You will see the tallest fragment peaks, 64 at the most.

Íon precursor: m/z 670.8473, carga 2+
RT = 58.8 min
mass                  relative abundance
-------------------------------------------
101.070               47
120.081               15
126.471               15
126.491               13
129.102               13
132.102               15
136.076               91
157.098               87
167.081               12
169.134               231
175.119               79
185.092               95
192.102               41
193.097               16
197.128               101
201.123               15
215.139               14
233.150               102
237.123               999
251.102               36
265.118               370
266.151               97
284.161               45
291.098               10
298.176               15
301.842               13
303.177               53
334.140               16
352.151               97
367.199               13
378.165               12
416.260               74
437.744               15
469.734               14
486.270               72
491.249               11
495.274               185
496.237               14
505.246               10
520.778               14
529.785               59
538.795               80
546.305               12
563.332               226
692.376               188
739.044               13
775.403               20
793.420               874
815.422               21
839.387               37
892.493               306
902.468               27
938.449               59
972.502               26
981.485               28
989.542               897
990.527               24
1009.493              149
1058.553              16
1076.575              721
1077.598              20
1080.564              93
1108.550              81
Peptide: TYSPVTEFLQR
Certainty: 0.99
Chemical formula: C61H93N15O19 | Monoisotopic mass: 1339.6772 Da | Precursor mass error: +2.1 ppm | Matched intensity: 87% | Backbone bonds with an ion: 9 of 10 | Protein match: Enoyl reductase (ER) domain-containing protein (SMACR_04535, A0A8S8ZQZ8) | Location: 251-261 | Precursor neutral mass: 1339.680 Da | Residues whose order the peaks leave open: T1-Y2
Peak identities: {"imm(Q)": 101.070, "imm(F)": 120.081, "imm(Y)": 136.076, "int. SP-CO": 157.098, "int. SP-H2O": 167.081, "int. PV-CO": 169.134, "y(1)": 175.119, "int. SP": 185.092, "int. PV": 197.128, "int. VT": 201.123, "a(2)": 237.123, "int. YS": 251.102, "b(2)": 265.118, "int. SPV-H2O": 266.151, "int. SPV": 284.161, "int. PVT": 298.176, "y(2)": 303.177, "b(3)-H2O": 334.140, "b(3)": 352.151, "int. TEF": 378.165, "y(3)": 416.260, "y(7)-H2O(2+)": 437.744, "y(8)-H2O(2+)": 486.270, "int. TEFL": 491.249, "y(8)(2+)": 495.274, "y(9)-H2O(2+)": 529.785, "y(9)(2+)": 538.795, "y(4)-NH3": 546.305, "y(4)": 563.332, "y(5)": 692.376, "y(6)-H2O": 775.403, "y(6)": 793.420, "y(7)": 892.493, "y(8)": 989.542, "y(9)": 1076.575}

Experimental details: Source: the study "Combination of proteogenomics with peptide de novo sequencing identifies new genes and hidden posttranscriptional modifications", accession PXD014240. Organism of origin: Sordaria macrospora. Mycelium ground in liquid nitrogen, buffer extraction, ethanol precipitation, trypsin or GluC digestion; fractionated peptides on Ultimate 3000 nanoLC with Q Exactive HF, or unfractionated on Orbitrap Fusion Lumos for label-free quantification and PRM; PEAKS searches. Sample conditions: strain: R19027 (wild type); genotype: wild type; genome: PRJNA391581; material: mycelium; time: 7 days; medium: BMM liquid medium; method: trypsin digestion, pH 8. Enzyme: trypsin.